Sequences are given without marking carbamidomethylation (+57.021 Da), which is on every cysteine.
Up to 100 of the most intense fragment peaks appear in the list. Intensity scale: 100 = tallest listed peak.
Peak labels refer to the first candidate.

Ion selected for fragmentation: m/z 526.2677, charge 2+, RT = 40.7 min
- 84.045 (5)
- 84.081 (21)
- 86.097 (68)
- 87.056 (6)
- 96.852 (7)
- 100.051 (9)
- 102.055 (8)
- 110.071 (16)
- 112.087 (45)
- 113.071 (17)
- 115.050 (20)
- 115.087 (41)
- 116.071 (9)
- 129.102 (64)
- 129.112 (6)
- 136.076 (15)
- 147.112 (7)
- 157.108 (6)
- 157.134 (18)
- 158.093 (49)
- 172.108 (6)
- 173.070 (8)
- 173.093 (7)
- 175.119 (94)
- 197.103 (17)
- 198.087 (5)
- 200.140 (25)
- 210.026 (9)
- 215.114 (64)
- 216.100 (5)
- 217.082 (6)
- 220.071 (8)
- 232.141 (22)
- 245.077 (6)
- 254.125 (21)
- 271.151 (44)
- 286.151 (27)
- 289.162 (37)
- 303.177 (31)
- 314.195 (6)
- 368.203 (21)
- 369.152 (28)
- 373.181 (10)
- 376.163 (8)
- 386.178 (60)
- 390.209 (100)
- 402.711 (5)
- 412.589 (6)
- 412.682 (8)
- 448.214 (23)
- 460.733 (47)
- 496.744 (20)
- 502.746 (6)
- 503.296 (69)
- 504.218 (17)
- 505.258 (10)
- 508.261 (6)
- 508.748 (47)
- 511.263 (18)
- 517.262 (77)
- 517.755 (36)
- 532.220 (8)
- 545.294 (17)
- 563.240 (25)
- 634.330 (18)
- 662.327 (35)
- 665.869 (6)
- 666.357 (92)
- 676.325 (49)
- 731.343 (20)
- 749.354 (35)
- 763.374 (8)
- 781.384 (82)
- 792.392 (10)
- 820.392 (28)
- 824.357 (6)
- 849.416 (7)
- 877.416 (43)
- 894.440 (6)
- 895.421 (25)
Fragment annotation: y4 (390.209); y1 (175.119); y6 (666.357); y7 (781.384); parent-H2O^2 (517.262); y5 (503.296); L/I immonium (86.097); y2-NH3 (215.114); b4 (386.178); y1-NH3 (158.093); y8-NH3^2 (460.733); R-NH3 immonium (112.087); b3 (271.151); b9 (877.416); parent-NH3^2 (517.755); b6 (662.327); b7 (749.354); y3 (303.177); b8 (820.392); b4-NH3 (369.152); y3-NH3 (286.151); y2 (232.141); b3-NH3 (254.125); b7-H2O (731.343); b2 (115.050); a6 (634.330); Y immonium (136.076); y4-NH3 (373.181); y7-H2O (763.374); b5-NH3 (532.220); a9 (849.416); a2 (87.056); y1-H2O (157.108); R immonium (129.112); int. SAG-H2O (198.087); int. SAG (216.100)
Best match: GGRDYLSAGR
How sure: very strong
PTMs: none; Formula: C43H70N16O15; Calculated monoisotopic mass: 1050.5207 Da; Cleavages seen: 8 of 9; Neutral mass: 1050.521 Da

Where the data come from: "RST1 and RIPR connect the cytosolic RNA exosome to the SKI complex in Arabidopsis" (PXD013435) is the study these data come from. Sample organism: Arabidopsis thaliana. Sample conditions: strain: Col-0; material: flower buds. Protein digestion was performed with trypsin. Spectra were acquired on Q Exactive.